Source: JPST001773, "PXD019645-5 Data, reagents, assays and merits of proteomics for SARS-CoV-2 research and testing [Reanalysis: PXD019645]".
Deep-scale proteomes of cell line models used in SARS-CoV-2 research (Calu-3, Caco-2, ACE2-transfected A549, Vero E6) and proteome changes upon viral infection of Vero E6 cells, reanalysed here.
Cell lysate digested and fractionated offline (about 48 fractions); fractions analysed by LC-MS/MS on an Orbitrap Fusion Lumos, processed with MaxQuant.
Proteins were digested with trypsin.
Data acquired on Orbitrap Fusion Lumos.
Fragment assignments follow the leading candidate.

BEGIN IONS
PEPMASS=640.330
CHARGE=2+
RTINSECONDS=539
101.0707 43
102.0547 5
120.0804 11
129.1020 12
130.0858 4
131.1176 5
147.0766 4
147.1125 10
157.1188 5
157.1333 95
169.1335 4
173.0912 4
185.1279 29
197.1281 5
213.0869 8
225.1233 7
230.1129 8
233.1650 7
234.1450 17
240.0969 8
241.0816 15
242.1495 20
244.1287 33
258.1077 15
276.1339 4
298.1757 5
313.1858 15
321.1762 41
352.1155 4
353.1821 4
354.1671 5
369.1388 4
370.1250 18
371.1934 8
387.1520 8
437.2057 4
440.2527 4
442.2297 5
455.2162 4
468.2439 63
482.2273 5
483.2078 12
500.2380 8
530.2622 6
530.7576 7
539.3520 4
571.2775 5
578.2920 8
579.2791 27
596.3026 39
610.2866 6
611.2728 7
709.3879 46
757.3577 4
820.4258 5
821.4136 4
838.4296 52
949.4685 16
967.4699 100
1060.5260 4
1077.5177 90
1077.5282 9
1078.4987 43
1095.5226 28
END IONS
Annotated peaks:
  147.1125 y1
  234.1450 y2
  321.1762 y3
  468.2439 y4
  596.3026 y5
  709.3879 y6
  838.4296 y7
  967.4699 y8
  1095.5226 y9
  185.1279 b2
  313.1858 b3
  442.2297 b4
  129.1020 y1-H2O
  130.0858 y1-NH3
  578.2920 y5-H2O
  579.2791 y5-NH3
  820.4258 y7-H2O
  949.4685 y8-H2O
  1077.5177 y9-H2O
  1078.4987 y9-NH3
  157.1333 a2
  230.1129 QE-CO internal
  240.0969 QE-H2O internal
  242.1495 LQ internal
  258.1077 QE internal
  276.1339 QF internal
  353.1821 LQE-H2O internal
  369.1388 QEE-H2O internal
  371.1934 LQE internal
  387.1520 QEE internal
  500.2380 LQEE internal
  101.0707 imm Q
  102.0547 imm E
  120.0804 imm F
Peptide call: ALQEELQFSSK - secure, 99%
Modifications: none
Formula: C56H90N14O20
Explained intensity: 81%
Cleavages seen: 9 of 10
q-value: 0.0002